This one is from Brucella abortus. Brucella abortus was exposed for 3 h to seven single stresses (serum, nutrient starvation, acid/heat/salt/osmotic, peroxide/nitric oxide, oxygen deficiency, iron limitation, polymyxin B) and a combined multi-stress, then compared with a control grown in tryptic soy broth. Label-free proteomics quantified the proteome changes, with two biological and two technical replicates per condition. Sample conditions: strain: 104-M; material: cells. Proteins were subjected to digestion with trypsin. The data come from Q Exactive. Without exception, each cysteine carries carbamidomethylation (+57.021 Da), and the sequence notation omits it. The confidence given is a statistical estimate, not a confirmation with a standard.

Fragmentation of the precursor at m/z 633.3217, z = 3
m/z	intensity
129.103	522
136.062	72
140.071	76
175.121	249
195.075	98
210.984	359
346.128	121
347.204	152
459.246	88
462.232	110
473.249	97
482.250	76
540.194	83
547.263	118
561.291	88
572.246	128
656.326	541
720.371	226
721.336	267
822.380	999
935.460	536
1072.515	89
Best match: ETDIKPAAHLTCVDATR - 99%
Chemical formula: C79H132N24O28S
Monoisotopic mass: 1896.9364 Da
Precursor error: +3.6 ppm
Share of listed intensity explained: 70%
Backbone bonds with an ion: 11 of 16
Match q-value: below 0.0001
Source protein: Methylenetetrahydrofolate reductase (metF, Q57C59)
Stretches of unproven order: E1-D3, P6-A8, A15-T16
Peak labels: 175.12: y(1) | 347.20: y(3) | 462.23: y(4) | 561.29: y(5) | 721.34: y(6) | 822.38: y(7) | 935.46: y(8) | 1072.52: y(9) | 656.33: y(12)++ | 720.37: y(13)++ | 346.13: b(3) | 482.25: b(9)++ | 473.25: b(9)-H2O++